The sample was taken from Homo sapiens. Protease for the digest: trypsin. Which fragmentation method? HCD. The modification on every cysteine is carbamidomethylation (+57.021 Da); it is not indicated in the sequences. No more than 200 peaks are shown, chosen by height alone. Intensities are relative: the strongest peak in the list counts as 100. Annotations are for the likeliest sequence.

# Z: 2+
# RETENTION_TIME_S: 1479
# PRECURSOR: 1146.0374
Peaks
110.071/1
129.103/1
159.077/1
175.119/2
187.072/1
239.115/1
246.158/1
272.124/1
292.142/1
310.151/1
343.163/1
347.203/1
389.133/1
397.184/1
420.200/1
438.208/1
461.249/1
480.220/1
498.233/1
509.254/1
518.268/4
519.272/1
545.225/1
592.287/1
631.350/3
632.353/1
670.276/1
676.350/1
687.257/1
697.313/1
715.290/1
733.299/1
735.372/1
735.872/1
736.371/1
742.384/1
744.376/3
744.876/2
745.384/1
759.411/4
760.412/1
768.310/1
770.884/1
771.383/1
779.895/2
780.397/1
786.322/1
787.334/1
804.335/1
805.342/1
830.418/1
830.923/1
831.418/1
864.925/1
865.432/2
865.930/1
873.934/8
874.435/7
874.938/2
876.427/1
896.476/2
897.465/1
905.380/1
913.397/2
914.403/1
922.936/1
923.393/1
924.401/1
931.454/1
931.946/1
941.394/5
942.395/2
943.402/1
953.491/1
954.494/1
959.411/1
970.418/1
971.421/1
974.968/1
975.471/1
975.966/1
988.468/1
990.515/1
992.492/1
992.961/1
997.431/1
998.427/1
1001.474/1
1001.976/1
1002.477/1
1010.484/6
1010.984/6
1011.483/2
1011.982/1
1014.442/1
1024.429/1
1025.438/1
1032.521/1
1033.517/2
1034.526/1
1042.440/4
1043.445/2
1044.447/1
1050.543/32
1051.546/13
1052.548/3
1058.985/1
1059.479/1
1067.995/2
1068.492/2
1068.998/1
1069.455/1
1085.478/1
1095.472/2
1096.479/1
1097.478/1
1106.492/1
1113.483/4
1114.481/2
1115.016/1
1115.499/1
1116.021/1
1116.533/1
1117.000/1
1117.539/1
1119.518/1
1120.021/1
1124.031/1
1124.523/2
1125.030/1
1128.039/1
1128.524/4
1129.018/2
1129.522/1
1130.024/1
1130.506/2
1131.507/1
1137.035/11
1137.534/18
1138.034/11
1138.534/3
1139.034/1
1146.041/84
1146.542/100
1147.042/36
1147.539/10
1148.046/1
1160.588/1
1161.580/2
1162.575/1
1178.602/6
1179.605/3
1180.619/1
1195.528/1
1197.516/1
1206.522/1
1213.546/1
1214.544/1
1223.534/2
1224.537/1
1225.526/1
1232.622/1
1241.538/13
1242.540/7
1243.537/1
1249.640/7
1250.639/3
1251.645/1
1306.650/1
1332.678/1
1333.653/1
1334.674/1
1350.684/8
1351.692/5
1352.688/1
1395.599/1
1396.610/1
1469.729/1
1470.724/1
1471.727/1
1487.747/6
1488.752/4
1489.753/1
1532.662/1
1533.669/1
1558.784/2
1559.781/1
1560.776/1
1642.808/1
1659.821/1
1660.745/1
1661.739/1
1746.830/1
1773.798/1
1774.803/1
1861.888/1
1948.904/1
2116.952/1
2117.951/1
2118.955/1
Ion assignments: 1146.542 [parent++ iso1], 1146.041 [parent++], 1147.042 [parent++ iso2], 1050.543 [y10], 1137.534 [parent-NH3++], 1051.546 [y10 iso1], 1241.538 [b13], 1137.035 [parent-H2O++], 1138.034 [parent-NH3++ iso1], 1147.539 [parent++ iso3], 873.934 [y17++], 1350.684 [y13], 1249.640 [y12], 874.435 [y17++ iso1], 1242.540 [b13 iso1], 1010.484 [y20++], 1178.602 [y11], 1010.984 [y20++ iso1], 1487.747 [y14], 941.394 [b10], 1351.692 [y13 iso1], 518.268 [y5], 1042.440 [b11], 1488.752 [y14 iso1], 1113.483 [b12], 759.411 [y7], 1250.639 [y12 iso1], 1138.534 [parent-NH3++ iso2], 631.350 [y6], 1052.548 [y10 iso2], 1179.605 [y11 iso1], 744.376 [y14++], 1011.483 [y20++ iso2], 175.119 [y1], 1114.481 [b12 iso1], 1223.534 [b13-H2O], 1558.784 [y15], 1067.995 [y21++], 1068.492 [y21++ iso1], 1043.445 [b11 iso1], 896.476 [y8], 913.397 [a10], 1095.472 [b12-H2O], 865.432 [y17-H2O++ iso1], 942.395 [b10 iso1], 744.876 [y14++ iso1], 1033.517 [y10-NH3], 1161.580 [y11-NH3], 779.895 [y15++], 874.938 [y17++ iso2], 953.491 [y9], 1024.429 [b11-H2O], 975.471 [y19++ iso1], 1559.781 [y15 iso1], 786.322 [b9-H2O], 931.454 [y18++], 1352.688 [y13 iso2], 1243.537 [b13 iso2], 1532.662 [b16], 974.968 [y19++], 1001.976 [y20-H2O++ iso1], 780.397 [y15++ iso1], 864.925 [y17-H2O++], 272.124 [b3], 1001.474 [y20-H2O++], 347.203 [y3], 735.372 [y14-H2O++], 110.071 [H immonium], 804.335 [b9], 830.923 [y16++ iso1], 1224.537 [b13-H2O iso1], 632.353 [y6 iso1], 914.403 [a10 iso1], 438.208 [int(HTAQ)], 760.412 [y7 iso1], 1139.034 [parent-NH3++ iso3], 735.872 [y14-H2O++ iso1], 830.418 [y16++], 1470.724 [y14-NH3], 461.249 [y4], 1096.479 [b12-H2O iso1], 1489.753 [y14 iso2], 1213.546 [a13], 343.163 [b4], 246.158 [y2], 1014.442 [a11], 420.200 [int(QPGH)], 1251.645 [y12 iso2], 1058.985 [b22++], 923.393 [b10-H2O], 1160.588 [y11-H2O], 1162.575 [y11-NH3 iso1], 715.290 [b8-H2O], 1002.477 [y20-H2O++ iso2], 1659.821 [y16], 2116.952 [b22], 1333.653 [y13-NH3], 1025.438 [b11-H2O iso1], 519.272 [y5 iso1], 1034.526 [y10-NH3 iso1], 1332.678 [y13-H2O], 831.418 [y16++ iso2], 1059.479 [b22++ iso1], 1068.998 [y21++ iso2], 1044.447 [b11 iso2], 239.115 [int(HT)], 1011.982 [y20++ iso3], 733.299 [b8], 310.151 [int(TAH)], 1533.669 [b16 iso1], 975.966 [y19++ iso2], 1471.727 [y14-NH3 iso1], 745.384 [y14++ iso2], 1232.622 [y12-NH3], 1469.729 [y14-H2O], 1097.478 [b12-H2O iso2], 943.402 [b10 iso2], 954.494 [y9 iso1], 292.142 [int(PGH)], 2117.951 [b22 iso1], 1861.888 [y18], 1180.619 [y11 iso2], 922.936 [y18-NH3++], 187.072 [int(DA)], 389.133 [int(DASD)], 770.884 [y15-H2O++], 771.383 [y15-H2O++ iso1], 1214.544 [a13 iso1], 742.384 [y7-NH3], 805.342 [b9 iso1], 736.371 [y14-H2O++ iso2], 1948.904 [y19], 397.184 [int(STAH)], 2118.955 [b22 iso2], 545.225 [b6], 159.077 [int(AS)], 1560.776 [y15 iso2], 129.103 [a2], 924.401 [b10-H2O iso1], 1642.808 [y16-NH3], 865.930 [y17-H2O++ iso2]
Call: GVDASDSTAHTAQPGHQLGNTAR
Conf.: 99%
Other contenders: none in contention
Mods: none
Molecular formula: C92H147N33O36
Theoretical neutral mass: 2290.0686 Da
Share of listed intensity explained: 94%
Cleavages seen: 21 of 22
From protein: Protein FAM221B (FAM221B, A6H8Z2)
Protein positions: 182-204
Species: Homo sapiens
Residues whose order the peaks leave open: G1-V2